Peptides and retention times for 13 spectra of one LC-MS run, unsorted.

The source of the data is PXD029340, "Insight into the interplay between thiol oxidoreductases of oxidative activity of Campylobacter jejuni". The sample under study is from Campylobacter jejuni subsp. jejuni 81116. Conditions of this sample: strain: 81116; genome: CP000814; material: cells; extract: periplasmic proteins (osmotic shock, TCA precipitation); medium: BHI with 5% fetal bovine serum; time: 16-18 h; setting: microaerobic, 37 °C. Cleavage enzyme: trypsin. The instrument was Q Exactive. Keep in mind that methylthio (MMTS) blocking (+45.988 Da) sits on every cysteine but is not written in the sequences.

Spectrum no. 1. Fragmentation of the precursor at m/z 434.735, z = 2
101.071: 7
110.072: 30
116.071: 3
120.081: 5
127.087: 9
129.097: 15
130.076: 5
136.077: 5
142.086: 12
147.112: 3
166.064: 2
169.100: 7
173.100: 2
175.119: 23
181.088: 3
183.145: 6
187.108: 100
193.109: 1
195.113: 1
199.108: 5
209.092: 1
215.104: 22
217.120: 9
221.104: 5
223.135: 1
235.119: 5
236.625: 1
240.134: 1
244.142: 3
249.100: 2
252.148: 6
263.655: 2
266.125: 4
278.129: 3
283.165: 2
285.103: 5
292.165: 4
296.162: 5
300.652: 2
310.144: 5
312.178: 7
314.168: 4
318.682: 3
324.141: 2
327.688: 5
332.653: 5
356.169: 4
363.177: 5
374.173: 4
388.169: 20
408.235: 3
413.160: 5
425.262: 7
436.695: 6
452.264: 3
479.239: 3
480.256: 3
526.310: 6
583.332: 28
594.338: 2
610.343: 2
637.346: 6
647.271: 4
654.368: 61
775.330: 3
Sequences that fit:
1. DVAGTLHR: 0.99
Peak identities:
110.072,H immonium
175.119,y1
187.108,a2
215.104,b2
263.655,y4++
283.165,y5-H2O++
312.178,y2
318.682,y6-H2O++
327.688,y6++
408.235,y3-NH3
425.262,y3
526.310,y4
583.332,y5
637.346,y6-NH3
654.368,y6
Elution time: 26.5 minutes

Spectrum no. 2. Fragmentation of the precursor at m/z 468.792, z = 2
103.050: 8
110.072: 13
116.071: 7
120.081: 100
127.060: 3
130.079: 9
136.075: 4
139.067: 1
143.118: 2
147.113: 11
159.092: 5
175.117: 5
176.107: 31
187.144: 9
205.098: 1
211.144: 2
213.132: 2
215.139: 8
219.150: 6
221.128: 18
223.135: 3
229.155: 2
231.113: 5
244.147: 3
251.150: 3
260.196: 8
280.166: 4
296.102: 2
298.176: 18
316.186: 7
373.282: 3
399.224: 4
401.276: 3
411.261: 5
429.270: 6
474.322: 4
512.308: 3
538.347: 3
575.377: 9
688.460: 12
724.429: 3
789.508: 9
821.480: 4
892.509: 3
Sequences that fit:
1. FTLTTLIK: 0.99
Peak identities:
120.081,F immonium
147.113,y1
187.144,internal TL-CO
215.139,internal TL
221.128,a2
229.155,y4-NH3++
231.113,b2-H2O
260.196,y2
298.176,internal TLT-H2O
316.186,internal TLT
373.282,y3
429.270,internal LTTL
575.377,y5
688.460,y6
789.508,y7
Elution time: 108.6 minutes

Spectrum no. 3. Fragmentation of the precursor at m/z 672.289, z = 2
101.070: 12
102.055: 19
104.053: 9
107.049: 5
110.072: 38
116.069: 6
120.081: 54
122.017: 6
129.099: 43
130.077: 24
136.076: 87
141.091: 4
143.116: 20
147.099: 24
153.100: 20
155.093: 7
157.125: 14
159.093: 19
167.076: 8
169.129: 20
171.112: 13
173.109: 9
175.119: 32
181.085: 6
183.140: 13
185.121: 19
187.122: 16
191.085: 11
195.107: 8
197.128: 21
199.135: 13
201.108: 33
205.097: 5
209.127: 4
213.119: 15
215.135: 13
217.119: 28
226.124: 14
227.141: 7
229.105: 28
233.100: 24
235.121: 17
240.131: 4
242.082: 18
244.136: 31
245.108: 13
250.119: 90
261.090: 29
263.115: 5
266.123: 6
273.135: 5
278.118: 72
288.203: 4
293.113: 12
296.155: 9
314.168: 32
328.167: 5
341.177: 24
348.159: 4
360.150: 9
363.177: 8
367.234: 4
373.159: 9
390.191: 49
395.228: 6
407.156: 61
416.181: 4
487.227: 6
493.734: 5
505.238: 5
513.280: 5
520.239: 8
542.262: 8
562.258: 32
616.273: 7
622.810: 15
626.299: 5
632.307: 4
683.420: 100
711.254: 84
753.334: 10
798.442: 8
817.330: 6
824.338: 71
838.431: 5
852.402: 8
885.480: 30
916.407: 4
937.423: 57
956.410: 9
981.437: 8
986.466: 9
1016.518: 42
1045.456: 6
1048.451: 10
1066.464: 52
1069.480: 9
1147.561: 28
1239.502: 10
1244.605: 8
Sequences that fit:
1. NYELLCGDNTR: 0.99
Peak identities:
102.055,E immonium
136.076,Y immonium
175.119,y1
250.119,a2
407.156,b3
487.227,y4-H2O
505.238,y4
520.239,b4
562.258,y5
711.254,y6
824.338,y7
937.423,y8
1048.451,y9-H2O
1066.464,y9
Elution time: 90.4 minutes

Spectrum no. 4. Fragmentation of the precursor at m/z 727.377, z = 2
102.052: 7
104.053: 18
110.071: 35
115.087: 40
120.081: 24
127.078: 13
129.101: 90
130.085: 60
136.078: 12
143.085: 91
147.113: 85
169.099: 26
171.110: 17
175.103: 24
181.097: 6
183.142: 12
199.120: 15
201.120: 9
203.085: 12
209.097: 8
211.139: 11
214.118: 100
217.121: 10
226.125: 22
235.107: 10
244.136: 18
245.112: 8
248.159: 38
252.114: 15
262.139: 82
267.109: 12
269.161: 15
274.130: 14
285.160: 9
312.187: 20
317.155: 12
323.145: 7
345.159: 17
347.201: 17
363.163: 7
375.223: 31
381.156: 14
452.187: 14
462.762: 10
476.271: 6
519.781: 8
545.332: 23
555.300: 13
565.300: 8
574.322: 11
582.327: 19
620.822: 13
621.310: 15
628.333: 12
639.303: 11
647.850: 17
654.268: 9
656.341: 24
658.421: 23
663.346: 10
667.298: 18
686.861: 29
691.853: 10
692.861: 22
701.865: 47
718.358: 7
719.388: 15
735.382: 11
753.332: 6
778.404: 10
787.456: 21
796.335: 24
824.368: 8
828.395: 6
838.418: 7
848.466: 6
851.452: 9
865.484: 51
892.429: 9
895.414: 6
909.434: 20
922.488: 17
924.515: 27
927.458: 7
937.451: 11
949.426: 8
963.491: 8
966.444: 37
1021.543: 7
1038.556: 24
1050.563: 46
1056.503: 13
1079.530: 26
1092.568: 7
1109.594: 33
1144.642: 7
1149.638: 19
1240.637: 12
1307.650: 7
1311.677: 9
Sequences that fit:
1. AAAMANHELGLLDK: 0.99
Peak identities:
104.053,M immonium
110.071,H immonium
115.087,a2
129.101,y1-H2O
130.085,y1-NH3
147.113,y1
203.085,internal AM
214.118,b3
245.112,y2-NH3
262.139,y2
267.109,internal HE
323.145,internal ANH
345.159,b4
375.223,y3
452.187,internal ANHE
462.762,y8++
519.781,y9++
545.332,y5
555.300,y10++
620.822,y11++
639.303,a7
656.341,y12++
658.421,y6
667.298,b7
691.853,y13++
787.456,y7
796.335,b8
909.434,b9
924.515,y8
949.426,b10-NH3
966.444,b10
1038.556,y9
1079.530,b11
1092.568,y10-NH3
1109.594,y10
1240.637,y11
1307.650,b13
1311.677,y12
Elution time: 68.0 minutes

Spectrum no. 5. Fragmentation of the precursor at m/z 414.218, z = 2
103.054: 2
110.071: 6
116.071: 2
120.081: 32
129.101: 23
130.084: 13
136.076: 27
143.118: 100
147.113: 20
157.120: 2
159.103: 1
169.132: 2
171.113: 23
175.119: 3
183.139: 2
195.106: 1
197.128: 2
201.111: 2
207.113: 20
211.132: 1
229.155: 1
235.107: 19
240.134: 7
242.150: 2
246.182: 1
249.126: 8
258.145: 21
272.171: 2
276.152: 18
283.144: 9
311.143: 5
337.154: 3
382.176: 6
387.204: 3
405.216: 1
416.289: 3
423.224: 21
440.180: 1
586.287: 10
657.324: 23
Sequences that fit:
1. GLAYFEK: 0.98
Peak identities:
120.081,F immonium
129.101,y1-H2O
130.084,y1-NH3
136.076,Y immonium
143.118,a2
147.113,y1
171.113,b2
207.113,internal AY-CO
235.107,internal AY
242.150,b3
258.145,y2-H2O
276.152,y2
382.176,internal AYF
387.204,b4-H2O
405.216,b4
423.224,y3
440.180,internal YFE
586.287,y4
657.324,y5
Elution time: 61.9 minutes

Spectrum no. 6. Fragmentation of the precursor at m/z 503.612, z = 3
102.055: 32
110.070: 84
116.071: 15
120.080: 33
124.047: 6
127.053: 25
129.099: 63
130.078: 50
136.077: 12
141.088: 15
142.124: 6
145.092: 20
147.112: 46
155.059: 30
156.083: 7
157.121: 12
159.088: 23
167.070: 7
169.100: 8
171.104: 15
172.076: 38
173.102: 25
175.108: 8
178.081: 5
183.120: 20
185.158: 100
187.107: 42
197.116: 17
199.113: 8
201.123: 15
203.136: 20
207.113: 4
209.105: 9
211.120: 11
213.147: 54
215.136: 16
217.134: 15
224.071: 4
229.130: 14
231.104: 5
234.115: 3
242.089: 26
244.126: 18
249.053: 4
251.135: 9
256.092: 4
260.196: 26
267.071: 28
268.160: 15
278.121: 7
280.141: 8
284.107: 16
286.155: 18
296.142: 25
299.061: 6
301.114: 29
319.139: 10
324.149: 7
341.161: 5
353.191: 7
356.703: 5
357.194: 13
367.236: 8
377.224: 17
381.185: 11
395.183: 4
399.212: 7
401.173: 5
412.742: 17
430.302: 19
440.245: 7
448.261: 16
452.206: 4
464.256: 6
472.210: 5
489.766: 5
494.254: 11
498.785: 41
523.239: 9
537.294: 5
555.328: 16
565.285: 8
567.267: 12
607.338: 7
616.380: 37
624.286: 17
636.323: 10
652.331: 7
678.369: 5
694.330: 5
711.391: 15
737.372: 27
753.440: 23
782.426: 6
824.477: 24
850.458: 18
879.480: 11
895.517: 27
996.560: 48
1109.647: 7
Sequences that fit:
1. NGEVITAAHWGILK: 0.99
Peak identities:
102.055,E immonium
110.070,H immonium
147.112,y1
260.196,y2
280.141,internal AAH
301.114,b3
357.194,internal WGI
377.224,y6++
381.185,internal TAAH
395.183,internal AHW
412.742,y7++
430.302,y4
448.261,y8++
452.206,internal AHWG
498.785,y9++
555.328,y10++
616.380,y5
753.440,y6
824.477,y7
895.517,y8
996.560,y9
1109.647,y10
Elution time: 94.7 minutes

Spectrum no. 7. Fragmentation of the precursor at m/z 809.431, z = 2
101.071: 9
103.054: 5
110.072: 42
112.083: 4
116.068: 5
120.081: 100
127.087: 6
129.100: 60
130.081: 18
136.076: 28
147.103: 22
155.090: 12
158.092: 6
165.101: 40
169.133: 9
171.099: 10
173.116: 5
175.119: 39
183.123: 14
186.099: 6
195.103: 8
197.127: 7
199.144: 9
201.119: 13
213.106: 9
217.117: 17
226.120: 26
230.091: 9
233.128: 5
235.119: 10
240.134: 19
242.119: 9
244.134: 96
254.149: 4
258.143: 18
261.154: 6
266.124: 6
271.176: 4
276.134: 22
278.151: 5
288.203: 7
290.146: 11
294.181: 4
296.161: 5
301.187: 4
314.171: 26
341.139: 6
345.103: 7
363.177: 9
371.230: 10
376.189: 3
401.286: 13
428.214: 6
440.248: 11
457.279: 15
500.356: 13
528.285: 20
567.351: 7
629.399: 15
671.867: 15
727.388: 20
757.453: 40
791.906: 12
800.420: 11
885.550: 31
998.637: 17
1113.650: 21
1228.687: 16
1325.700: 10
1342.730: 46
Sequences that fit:
1. FQNDDLKQEVLLR: 0.99
Peak identities:
101.071,Q immonium
120.081,F immonium
158.092,y1-NH3
175.119,y1
271.176,y2-NH3
276.134,b2
288.203,y2
345.103,internal NDD
401.286,y3
500.356,y4
629.399,y5
671.867,y11++
727.388,y12-NH3++
757.453,y6
800.420,p-H2O++
885.550,y7
998.637,y8
1113.650,y9
1228.687,y10
1325.700,y11-NH3
1342.730,y11
Elution time: 77.9 minutes

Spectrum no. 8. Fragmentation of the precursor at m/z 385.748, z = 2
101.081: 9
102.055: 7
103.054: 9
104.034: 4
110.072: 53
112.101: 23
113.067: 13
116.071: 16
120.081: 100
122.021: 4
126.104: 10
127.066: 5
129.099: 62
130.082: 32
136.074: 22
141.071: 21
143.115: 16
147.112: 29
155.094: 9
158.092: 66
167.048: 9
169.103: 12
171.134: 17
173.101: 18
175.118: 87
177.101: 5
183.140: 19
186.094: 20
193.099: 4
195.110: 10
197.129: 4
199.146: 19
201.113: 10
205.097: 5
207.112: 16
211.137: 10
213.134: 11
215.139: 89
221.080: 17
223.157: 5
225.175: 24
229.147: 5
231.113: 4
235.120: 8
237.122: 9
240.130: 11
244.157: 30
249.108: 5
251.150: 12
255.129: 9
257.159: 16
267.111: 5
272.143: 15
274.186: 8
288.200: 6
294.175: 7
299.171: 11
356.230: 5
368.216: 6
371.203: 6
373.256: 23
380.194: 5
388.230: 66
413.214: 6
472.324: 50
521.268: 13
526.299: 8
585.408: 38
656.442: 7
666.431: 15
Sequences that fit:
1. NALVVVR: 0.99
Peak identities:
158.092,a2
175.118,y1
257.159,y2-NH3
274.186,y2
299.171,b3
356.230,y3-NH3
373.256,y3
472.324,y4
585.408,y5
656.442,y6
Elution time: 46.6 minutes

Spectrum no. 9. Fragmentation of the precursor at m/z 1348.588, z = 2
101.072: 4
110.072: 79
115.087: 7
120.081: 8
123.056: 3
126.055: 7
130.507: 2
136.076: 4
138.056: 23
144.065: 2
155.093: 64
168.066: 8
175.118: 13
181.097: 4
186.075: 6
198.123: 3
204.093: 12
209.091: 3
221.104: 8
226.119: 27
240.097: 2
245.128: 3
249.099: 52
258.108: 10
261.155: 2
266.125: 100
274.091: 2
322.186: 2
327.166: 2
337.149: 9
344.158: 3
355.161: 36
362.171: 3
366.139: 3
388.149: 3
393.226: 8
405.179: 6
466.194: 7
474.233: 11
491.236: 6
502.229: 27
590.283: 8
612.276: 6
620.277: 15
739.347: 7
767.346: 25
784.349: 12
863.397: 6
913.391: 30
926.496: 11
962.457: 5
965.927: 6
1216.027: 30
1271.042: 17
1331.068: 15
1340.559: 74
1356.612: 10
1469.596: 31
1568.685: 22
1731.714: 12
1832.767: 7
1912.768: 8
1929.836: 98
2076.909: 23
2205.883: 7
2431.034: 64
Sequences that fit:
1. HQPQEFPTYVEPTNDEICEAFR: 0.99
Peak identities:
101.072,Q immonium
110.072,H immonium
120.081,F immonium
136.076,Y immonium
175.118,y1
198.123,internal QP-CO
226.119,internal QP
240.097,internal QE-H2O
245.128,internal FP
249.099,b2-NH3
258.108,internal QE
266.125,b2
322.186,y2
337.149,internal PQE-H2O
344.158,internal PTY-H2O
355.161,internal PQE
362.171,internal PTY
393.226,y3
405.179,internal QEF
491.236,b4
502.229,internal PQEF
590.283,internal PTYVE
620.277,b5
739.347,a6
767.346,b6
784.349,y6
913.391,y7
1216.027,y20++
1271.042,y21-H2O++
1340.559,y11
1356.612,b11
1469.596,y12
1568.685,y13
1731.714,y14
1832.767,y15
1929.836,y16
2076.909,y17
2431.034,y20
Elution time: 127.2 minutes

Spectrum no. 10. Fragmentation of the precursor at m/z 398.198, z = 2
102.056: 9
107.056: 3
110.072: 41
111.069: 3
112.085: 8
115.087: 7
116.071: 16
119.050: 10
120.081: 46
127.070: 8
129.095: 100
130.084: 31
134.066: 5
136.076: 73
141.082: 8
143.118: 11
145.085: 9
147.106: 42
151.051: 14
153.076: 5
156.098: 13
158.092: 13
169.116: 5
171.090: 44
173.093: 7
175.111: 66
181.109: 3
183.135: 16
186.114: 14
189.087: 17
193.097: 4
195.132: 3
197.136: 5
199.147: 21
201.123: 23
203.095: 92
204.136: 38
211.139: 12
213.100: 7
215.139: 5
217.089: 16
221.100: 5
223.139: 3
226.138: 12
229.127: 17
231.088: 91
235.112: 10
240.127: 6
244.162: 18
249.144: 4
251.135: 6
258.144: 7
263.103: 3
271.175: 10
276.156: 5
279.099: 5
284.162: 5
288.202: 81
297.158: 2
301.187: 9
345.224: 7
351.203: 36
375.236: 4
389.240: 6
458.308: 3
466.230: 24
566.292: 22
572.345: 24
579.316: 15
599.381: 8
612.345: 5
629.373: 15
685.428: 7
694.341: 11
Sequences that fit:
1. TDIDFGK: 0.99
Peak identities:
120.081,F immonium
130.084,y1-NH3
189.087,a2
204.136,y2
351.203,y3
466.230,y4
579.316,y5
694.341,y6
Elution time: 46.6 minutes

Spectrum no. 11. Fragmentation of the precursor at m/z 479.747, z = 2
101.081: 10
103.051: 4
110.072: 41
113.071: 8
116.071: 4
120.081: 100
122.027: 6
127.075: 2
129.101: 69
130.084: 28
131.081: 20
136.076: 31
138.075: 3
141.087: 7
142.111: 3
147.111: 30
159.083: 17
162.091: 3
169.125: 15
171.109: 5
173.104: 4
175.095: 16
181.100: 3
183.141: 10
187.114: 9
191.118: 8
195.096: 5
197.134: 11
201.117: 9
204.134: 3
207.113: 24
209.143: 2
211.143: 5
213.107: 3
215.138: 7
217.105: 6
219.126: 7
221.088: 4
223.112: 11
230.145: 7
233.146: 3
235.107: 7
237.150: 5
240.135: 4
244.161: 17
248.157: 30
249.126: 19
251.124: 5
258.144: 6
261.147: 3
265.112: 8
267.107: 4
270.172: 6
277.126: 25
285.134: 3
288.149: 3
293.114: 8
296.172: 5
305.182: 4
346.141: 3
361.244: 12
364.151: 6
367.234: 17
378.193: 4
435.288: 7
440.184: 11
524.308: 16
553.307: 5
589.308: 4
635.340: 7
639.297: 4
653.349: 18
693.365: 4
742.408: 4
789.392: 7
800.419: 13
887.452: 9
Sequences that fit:
1. ASFEYLTK: 0.99
Peak identities:
120.081,F immonium
129.101,y1-H2O
130.084,y1-NH3
131.081,a2
136.076,Y immonium
147.111,y1
248.157,y2
346.141,internal SFE-H2O
361.244,y3
364.151,internal SFE
440.184,internal FEY
524.308,y4
635.340,y5-H2O
653.349,y5
800.419,y6
887.452,y7
Elution time: 64.1 minutes

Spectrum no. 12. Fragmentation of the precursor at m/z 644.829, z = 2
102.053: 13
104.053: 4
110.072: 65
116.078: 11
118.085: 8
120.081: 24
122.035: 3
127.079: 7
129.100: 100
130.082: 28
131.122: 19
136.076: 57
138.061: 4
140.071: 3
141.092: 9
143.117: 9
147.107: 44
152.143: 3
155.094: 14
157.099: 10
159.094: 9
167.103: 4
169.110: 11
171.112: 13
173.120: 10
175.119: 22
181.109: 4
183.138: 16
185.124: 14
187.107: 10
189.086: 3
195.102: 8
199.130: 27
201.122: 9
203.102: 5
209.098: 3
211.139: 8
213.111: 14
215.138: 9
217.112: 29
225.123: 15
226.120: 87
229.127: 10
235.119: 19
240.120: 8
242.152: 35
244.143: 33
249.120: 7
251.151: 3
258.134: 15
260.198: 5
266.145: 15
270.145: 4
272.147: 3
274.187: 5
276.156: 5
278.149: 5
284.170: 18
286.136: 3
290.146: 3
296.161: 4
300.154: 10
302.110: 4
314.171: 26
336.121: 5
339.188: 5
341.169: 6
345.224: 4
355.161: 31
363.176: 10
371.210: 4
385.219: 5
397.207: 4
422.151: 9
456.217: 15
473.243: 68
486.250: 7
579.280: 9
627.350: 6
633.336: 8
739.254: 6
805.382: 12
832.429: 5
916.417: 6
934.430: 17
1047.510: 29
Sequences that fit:
1. IQIEGDFTTHK: 0.99
Peak identities:
110.072,H immonium
120.081,F immonium
225.123,b2-NH3
242.152,b2
284.170,y2
385.219,y3
579.280,y10-H2O++
633.336,y5
805.382,y7
916.417,y8-H2O
934.430,y8
1047.510,y9
Elution time: 59.0 minutes

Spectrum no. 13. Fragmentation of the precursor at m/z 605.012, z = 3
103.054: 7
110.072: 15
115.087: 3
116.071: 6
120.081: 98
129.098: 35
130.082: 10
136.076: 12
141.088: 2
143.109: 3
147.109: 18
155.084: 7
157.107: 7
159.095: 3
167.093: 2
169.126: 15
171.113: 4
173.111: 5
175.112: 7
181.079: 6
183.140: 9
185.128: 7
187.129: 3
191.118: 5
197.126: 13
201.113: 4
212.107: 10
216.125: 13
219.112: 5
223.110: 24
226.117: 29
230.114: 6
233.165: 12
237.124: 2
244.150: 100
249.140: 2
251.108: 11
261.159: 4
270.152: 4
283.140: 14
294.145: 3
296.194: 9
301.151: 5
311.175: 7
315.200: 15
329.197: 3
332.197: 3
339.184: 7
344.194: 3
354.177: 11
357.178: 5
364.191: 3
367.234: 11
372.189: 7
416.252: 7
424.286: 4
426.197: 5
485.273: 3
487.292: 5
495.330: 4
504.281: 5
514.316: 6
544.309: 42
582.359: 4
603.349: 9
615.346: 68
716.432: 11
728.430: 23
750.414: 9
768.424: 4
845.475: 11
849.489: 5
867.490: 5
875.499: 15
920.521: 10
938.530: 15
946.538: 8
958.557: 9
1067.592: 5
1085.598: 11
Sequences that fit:
1. ENISKPVVAFIAGATAPK: 0.99
Peak identities:
120.081,F immonium
171.113,internal VA
185.128,internal IA
191.118,internal AF-CO
219.112,internal AF
230.114,internal GAT
233.165,internal FI-CO
244.150,y5++
261.159,internal FI
296.194,internal PVV
301.151,internal AGAT
315.200,y3
332.197,internal AFI
357.178,b3
367.234,internal PVVA
416.252,y4
426.197,b4-H2O
487.292,y5
544.309,y6
615.346,y7
728.430,y8
750.414,b7-H2O
768.424,b7
849.489,b8-H2O
867.490,b8
875.499,y9
920.521,b9-H2O
938.530,b9
946.538,y10
1067.592,b10-H2O
1085.598,b10
Elution time: 109.2 minutes